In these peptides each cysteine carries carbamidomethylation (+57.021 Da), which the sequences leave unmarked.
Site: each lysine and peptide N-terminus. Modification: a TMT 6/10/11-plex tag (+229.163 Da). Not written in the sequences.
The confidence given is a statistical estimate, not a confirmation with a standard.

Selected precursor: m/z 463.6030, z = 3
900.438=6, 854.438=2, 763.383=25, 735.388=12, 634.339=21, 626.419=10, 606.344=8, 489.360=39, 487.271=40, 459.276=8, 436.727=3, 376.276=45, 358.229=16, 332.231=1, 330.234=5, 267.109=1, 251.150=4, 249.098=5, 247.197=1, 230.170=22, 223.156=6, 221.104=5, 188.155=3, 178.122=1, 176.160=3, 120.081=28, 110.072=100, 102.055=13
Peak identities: 102.055 Imm-E, 110.072 Imm-H, 120.081 Imm-F, 223.156 internal HL-CO, 230.170 cleaved tag, 249.098 internal EH-H2O, 251.150 internal HL, 267.109 internal EH, 330.234 a1, 358.229 b1, 376.276 y1, 459.276 a2, 487.271 b2, 489.360 y2, 606.344 a3, 626.419 y3, 634.339 b3, 735.388 a4, 763.383 b4, 900.438 b5
Top hit: QEFEHLK
P(correct): 99%
PTMs: only the fixed ones; Molecular formula: C58[13C]8H103N13[15N]2O17; Precursor error: +0.4 ppm; Matched intensity: 96%; Backbone bonds with an ion: 6 of 6; Source protein: Laminin subunit alpha-4 (LAMA4, Q16363); Residues: 1480-1486; Protein's organism: Homo sapiens; Observed mass: 1387.787 Da; Order taken from the database: none

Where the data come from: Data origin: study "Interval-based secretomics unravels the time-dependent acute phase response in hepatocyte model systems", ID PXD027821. Biological source: Homo sapiens. The sample: material: secretome (cell culture supernatant). The digest was prepared with trypsin. Tandem mass spectra were obtained on Q Exactive.